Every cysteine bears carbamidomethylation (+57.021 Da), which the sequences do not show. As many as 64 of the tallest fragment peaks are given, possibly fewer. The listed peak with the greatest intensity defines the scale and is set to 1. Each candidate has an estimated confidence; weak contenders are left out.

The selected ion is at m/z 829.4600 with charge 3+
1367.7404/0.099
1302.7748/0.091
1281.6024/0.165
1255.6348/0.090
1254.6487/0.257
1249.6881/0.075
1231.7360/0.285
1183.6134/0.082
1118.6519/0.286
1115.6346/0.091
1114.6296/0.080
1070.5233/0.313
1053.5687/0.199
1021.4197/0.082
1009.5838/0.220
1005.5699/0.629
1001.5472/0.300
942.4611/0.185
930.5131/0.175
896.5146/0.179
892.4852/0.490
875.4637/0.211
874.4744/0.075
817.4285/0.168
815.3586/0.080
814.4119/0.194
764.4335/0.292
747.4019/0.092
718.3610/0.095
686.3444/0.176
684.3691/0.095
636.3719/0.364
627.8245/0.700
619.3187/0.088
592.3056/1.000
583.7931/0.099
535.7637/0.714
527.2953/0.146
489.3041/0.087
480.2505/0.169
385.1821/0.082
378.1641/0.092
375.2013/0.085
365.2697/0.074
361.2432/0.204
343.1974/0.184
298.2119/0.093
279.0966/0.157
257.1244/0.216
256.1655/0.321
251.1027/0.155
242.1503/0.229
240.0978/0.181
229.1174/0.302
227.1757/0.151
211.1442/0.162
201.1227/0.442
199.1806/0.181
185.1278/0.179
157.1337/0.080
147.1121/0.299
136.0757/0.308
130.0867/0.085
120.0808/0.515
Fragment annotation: y8 1005.5699; Imm-F 120.0808; y7 892.4852; internal LS 201.1227; y5 636.3719; b3 256.1655; b10 1070.5233; y1 147.1121; y6 764.4335; y9 1118.6519; y10 1231.7360; b12 1254.6487; internal QL 242.1503; internal QQ 257.1244; y7-NH3 875.4637; y3 361.2432; b8 814.4119; b9 942.4611; b4 343.1974; internal LL-CO 199.1806; internal AL 185.1278; b7 686.3444; internal LL 227.1757; b13 1367.7404; internal LAL 298.2119; y6-NH3 747.4019; y11 1302.7748; y19²⁺ 1115.6346; y4 489.3041; y1-NH3 130.0867; internal QQQ 385.1821; b11 1183.6134; internal AL-CO 157.1337; y7-H2O 874.4744
Likeliest peptide: AALSSQQQQQLALLLQQFQTLK at M+1
How sure: 0.90
Other possibilities: -
Monoisotopic mass: 2484.3700 Da
Cleavages seen: 16 of 21
Protein match: GRB10-interacting GYF protein 2 (GIGYF2, Q6Y7W6)
Protein's organism: Homo sapiens
Stretches of unproven order: A1-L3, S5-Q7, T20-L21

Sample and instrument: Organism(s): Homo sapiens. Sample conditions: material: cells. The digesting enzyme was trypsin. Acquired with HCD fragmentation.